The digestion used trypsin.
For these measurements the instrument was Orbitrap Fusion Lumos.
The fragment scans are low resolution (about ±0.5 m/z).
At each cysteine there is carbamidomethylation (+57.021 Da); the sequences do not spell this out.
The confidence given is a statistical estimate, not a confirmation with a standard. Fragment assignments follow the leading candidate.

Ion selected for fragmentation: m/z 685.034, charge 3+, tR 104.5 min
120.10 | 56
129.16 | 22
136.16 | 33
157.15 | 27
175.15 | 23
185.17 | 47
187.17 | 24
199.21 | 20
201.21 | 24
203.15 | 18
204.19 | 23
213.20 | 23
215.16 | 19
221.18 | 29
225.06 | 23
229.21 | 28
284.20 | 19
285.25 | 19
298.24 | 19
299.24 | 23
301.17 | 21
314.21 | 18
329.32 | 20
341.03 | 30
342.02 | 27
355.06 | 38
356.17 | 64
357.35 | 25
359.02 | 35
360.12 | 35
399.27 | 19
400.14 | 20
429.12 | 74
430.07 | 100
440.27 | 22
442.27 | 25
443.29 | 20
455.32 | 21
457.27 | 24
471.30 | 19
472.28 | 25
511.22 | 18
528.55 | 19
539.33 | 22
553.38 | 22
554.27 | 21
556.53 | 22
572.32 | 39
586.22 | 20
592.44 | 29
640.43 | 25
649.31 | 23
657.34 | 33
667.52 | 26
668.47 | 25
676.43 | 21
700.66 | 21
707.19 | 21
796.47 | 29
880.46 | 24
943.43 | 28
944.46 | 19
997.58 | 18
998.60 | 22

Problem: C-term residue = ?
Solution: That is lysine (K).

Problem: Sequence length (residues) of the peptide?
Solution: 22 amino acid residues.

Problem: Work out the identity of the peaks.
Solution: 120.10 F immonium, 129.16 b2 or y1-H2O, 187.17 y2-NH3, 204.19 y2, 285.25 b4, 299.24 y3-H2O, 472.28 y9^2, 592.44 y6, 796.47 y8, 943.43 y9, 944.46 y9+i, 997.58 b12

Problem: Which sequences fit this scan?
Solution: AGVGGTLGSLALIM(ox)GFGAM(ox)LGK
Estimated probability: 99%
Runners-up: -

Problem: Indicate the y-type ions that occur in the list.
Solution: y2, y6, y8 and y9.

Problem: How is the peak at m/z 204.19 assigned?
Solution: m/z 204.19 is assigned as y2, that is, the last 2 residues (GK), charge 1+.